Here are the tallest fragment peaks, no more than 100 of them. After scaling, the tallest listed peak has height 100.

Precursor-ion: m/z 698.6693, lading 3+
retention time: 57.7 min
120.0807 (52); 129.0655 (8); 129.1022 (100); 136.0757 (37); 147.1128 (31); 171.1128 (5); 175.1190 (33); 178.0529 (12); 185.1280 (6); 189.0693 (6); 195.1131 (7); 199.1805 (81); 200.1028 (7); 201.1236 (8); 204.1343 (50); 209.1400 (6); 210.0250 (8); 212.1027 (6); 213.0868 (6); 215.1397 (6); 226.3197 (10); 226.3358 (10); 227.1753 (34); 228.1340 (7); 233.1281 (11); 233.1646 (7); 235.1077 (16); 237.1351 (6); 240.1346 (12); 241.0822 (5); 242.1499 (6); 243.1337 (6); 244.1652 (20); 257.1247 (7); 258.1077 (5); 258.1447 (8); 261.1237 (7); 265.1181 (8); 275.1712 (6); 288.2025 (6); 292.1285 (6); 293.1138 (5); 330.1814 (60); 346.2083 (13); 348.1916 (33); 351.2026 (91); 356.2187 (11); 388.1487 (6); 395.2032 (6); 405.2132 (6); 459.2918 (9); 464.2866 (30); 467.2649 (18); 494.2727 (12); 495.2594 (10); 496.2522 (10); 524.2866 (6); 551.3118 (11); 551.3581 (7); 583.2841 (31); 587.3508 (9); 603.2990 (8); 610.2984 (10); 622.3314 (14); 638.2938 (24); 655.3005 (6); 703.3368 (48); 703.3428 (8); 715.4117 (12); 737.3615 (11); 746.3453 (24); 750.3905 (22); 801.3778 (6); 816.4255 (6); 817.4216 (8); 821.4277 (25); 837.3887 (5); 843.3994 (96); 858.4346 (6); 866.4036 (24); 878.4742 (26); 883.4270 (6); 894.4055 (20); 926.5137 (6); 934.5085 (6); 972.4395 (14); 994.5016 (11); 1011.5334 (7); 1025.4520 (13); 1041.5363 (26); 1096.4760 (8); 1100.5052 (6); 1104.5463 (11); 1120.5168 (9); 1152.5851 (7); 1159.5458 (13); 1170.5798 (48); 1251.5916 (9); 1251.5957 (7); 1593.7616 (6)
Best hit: (-17.03)-QEFLHVEKQEPYSTGYR
Chance of being right: 99%
PTMs: cyclisation to pyroglutamate on the N-terminus
Molecular formula: C95H136N24O30
Theoretical neutral mass: 2092.9854 Da
Cleavages seen: 14 of 16
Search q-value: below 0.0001
Order taken from the database: Q1-E2, G15-Y16
Fragment assignments: 175.1190 y(1); 395.2032 y(3); 496.2522 y(4); 583.2841 y(5); 746.3453 y(6); 843.3994 y(7); 972.4395 y(8); 1100.5052 y(9); 1593.7616 y(13); 241.0822 b(2); 388.1487 b(3); 638.2938 b(5); 737.3615 b(6); 866.4036 b(7); 994.5016 b(8); 1251.5957 b(10); 1104.5463 b(9)-H2O; 213.0868 a(2); 610.2984 a(5); 120.0807 immonium F; 136.0757 immonium Y
Looks chimeric with: LAKVDATEESDLAQQYGVR (3+), giving 185.1280 b(2); 494.2727 y(4); 622.3314 y(5); 750.3905 y(6); 821.4277 y(7); 934.5085 y(8); 1159.5458 b(11)

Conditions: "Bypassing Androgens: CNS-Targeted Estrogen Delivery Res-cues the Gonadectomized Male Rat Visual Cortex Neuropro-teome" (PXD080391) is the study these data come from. Sample origin: Rattus norvegicus. Sample conditions: strain: Brown Norway; material: visual cortex. The protein sample was treated with trypsin for digestion. Analysis was carried out on Orbitrap Exploris 480.